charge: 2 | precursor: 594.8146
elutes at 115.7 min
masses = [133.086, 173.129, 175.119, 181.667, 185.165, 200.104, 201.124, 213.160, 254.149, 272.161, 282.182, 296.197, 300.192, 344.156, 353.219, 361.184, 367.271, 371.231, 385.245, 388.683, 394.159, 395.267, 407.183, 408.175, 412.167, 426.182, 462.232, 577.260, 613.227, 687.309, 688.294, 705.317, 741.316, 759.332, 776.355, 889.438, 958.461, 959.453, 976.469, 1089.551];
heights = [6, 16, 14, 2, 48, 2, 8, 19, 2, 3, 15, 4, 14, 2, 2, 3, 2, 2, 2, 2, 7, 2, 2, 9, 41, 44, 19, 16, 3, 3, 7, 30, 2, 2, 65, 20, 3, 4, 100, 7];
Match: VLSLAQDTADR - 99%
Mods: none
Calculated mass: 1187.6146 Da
Precursor error: +0.0 ppm
Share of listed intensity explained: 77%
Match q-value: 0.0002
Protein match: Cell wall synthesis protein Wag31 (wag31, P9WMU1)
Position in protein: 106-116
Stretches of unproven order: A9-D10
Fragment ions: 976.469 -> y9+ | 776.355 -> y7+ | 185.165 -> a2+ | 705.317 -> y6+ | 889.438 -> y8+ | 213.160 -> b2+ | 462.232 -> y4+ | 577.260 -> y5+ | 173.129 -> internal-LS-CO | 282.182 -> b3-H2O+ | 175.119 -> y1+ | 300.192 -> b3+ | 201.124 -> internal-LS | 1089.551 -> y10+ | 688.294 -> y6-NH3+ | 959.453 -> y9-NH3+ | 958.461 -> y9-H2O+ | 272.161 -> internal-SLA | 687.309 -> y6-H2O+ | 361.184 -> y3+ | 200.104 -> internal-AQ | 759.332 -> y7-NH3+ | 395.267 -> b4-H2O+ | 385.245 -> internal-LSLA | 254.149 -> internal-SLA-H2O | 388.683 -> y7++ | 344.156 -> y3-NH3+

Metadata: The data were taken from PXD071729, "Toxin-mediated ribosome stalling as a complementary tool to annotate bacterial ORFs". The origin of the sample is Mycobacterium tuberculosis H37Rv. The peptides come from proteins digested with trypsin. MS instrument: Orbitrap Eclipse.